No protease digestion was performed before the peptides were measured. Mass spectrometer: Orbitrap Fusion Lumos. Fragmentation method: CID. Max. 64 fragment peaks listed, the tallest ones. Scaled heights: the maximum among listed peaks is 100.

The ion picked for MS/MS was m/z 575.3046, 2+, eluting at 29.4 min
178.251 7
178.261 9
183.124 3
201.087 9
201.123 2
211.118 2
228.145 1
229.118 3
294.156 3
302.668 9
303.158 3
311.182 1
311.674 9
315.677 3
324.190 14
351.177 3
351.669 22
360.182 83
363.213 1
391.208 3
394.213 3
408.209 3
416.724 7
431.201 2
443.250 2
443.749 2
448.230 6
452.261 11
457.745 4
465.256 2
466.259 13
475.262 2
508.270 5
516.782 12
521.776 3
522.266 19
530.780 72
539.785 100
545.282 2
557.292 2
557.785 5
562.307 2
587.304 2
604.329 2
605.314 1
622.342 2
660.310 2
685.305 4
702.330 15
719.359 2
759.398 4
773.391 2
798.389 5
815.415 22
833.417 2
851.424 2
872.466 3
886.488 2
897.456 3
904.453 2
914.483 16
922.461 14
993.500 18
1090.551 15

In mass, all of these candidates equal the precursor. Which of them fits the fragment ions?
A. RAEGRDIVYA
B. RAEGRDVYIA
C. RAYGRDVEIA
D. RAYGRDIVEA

It is D, RAYGRDIVEA.

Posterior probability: 99%
Identified fragments: b6^2 at 360.182; b9^2 at 530.780; b6-17^2 at 351.669; b7-17 at 815.415; b9-17^2 at 522.266; y9 at 993.500; b8-17 at 914.483; b6-17 at 702.330; y8 at 922.461; b8^2 at 466.259; y2-18 at 201.087; b5^2 at 302.668; b7^2 at 416.724; b4 at 448.230; y7 at 759.398; b8-17^2 at 457.745; b3 at 391.208; b9-18^2 at 521.776; b7-17^2 at 408.209; b5-17^2 at 294.156; internal DI at 229.118; b6-18^2 at 351.177; b6 at 719.359; b5-17 at 587.304; b5 at 604.329; y8-18 at 904.453; b2-17 at 211.118; b4-17 at 431.201; internal DI-28 at 201.123; b2 at 228.145; a3 at 363.213